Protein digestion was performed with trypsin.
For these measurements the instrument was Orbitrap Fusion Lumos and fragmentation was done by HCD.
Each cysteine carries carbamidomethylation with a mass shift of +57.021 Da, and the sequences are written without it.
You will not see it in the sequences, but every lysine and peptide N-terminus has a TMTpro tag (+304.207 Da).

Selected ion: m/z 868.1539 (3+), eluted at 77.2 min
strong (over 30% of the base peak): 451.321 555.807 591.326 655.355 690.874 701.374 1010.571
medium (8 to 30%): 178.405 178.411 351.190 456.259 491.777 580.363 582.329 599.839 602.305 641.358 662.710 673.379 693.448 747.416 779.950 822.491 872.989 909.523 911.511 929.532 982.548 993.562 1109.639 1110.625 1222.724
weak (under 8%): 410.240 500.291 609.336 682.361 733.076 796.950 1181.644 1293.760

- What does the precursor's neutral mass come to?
  Multiplying (m/z − 1.00728) by 3 gives a neutral mass of 2601.440 Da.

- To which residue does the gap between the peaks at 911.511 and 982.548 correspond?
  The peaks are 71.037 apart, matching alanine (A) with residue mass 71.037.

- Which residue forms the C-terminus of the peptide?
  Lysine [K].

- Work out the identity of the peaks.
  351.19 = b3^2 | 410.24 = internal PLAQ | 451.32 = y1 | 456.26 = b5^2 | 491.78 = b6^2 | 555.81 = b7^2 | 580.36 = y2 | 591.33 = b8^2 | 602.31 = b2 | 609.34 = internal PLAQAQ | 655.36 = b9^2 | 673.38 = a3 | 682.36 = b10-17^2 | 690.87 = b10^2 | 693.45 = y3 | 701.37 = b3 | 747.42 = b11^2 | 796.95 = b12^2 | 822.49 = y4 | 909.52 = y5 | 911.51 = b5 | 982.55 = b6 | 1010.57 = y6 | 1109.64 = y7 | 1181.64 = b8 | 1222.72 = y8 | 1293.76 = y9

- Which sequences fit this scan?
  CHVPLAQAQALVTSELEK (very high, 99%)

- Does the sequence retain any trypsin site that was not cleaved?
  Count: 0.

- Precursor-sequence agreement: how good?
  A theoretical m/z of 868.1555 puts the error at -1.8 ppm.